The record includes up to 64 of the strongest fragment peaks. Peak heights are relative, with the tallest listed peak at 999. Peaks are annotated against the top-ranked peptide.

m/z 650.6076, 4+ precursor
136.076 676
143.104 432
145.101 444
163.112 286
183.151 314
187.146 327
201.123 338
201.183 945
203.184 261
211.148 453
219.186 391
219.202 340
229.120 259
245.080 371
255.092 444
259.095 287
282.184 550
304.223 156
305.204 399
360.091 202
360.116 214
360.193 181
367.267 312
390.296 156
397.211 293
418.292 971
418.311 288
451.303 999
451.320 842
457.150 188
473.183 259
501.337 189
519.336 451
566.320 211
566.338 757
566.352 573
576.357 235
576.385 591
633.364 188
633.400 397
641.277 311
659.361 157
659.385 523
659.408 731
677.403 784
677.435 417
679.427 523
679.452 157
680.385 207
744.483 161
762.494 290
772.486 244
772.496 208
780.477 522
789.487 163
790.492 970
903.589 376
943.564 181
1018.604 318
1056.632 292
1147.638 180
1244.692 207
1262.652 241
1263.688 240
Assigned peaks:
y1	451.320
y2	566.352
y3	679.427
y4	780.477
y6	1056.632
b1	418.292
b2	519.336
b3	576.357
b4	677.403
b5	790.492
b6	903.589
b7	1018.604
b8	1147.638
b2-H2O	501.337
b4-H2O	659.408
b5-H2O	772.486
b9-H2O	1244.692
a1	390.296
int IDED	473.183
imm Y	136.076
Match: [iTRAQ8plex]-ITGTLIDEDPLAIYTIDK[iTRAQ8plex] 0.99
Calculated mass: 2598.4618 Da; Matched intensity: 39%; Bonds covered: 13 of 17; Order not shown by the fragments: D9-A12, I13-Y14

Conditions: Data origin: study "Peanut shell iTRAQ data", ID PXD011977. Sample source (organism): Arachis hypogaea. The sample: run type: fraction series; material: shell; extract: high-pH reversed-phase peptide fraction; itraq channels: mixed treatment conditions. Enzyme: trypsin. For these measurements the instrument was TripleTOF 5600.